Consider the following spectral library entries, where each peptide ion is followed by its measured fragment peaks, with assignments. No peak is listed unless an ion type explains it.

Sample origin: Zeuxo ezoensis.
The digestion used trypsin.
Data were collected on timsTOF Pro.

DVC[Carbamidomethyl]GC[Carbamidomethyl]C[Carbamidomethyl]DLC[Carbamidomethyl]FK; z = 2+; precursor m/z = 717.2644
m/z: 375.128 | intensity: 5 | assignment: b3+
m/z: 454.212 | intensity: 13 | assignment: y3+
m/z: 682.332 | intensity: 7 | assignment: y5+
m/z: 842.356 | intensity: 5 | assignment: y6+
m/z: 1002.372 | intensity: 20 | assignment: y7+
m/z: 1059.400 | intensity: 42 | assignment: y8+
m/z: 1201.398 | intensity: 16 | assignment: y9-H2O+
m/z: 1219.428 | intensity: 100 | assignment: y9+
Probability: 0.99

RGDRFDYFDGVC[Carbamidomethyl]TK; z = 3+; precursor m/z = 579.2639
m/z: 374.183 | intensity: 32 | assignment: b6++
m/z: 408.186 | intensity: 42 | assignment: y3+
m/z: 573.265 | intensity: 9 | assignment: precursor-H2O+++
m/z: 679.295 | intensity: 9 | assignment: y6+
m/z: 730.325 | intensity: 24 | assignment: b6-NH3+
m/z: 781.340 | intensity: 16 | assignment: y13-H2O++
m/z: 826.365 | intensity: 15 | assignment: y7+
m/z: 989.428 | intensity: 34 | assignment: y8+
m/z: 1172.504 | intensity: 91 | assignment: b9+
m/z: 1310.603 | intensity: 28 | assignment: b11-H2O+
m/z: 1328.588 | intensity: 100 | assignment: b11+
m/z: 1488.612 | intensity: 81 | assignment: b12+
m/z: 1589.653 | intensity: 32 | assignment: b13+
Probability: 0.99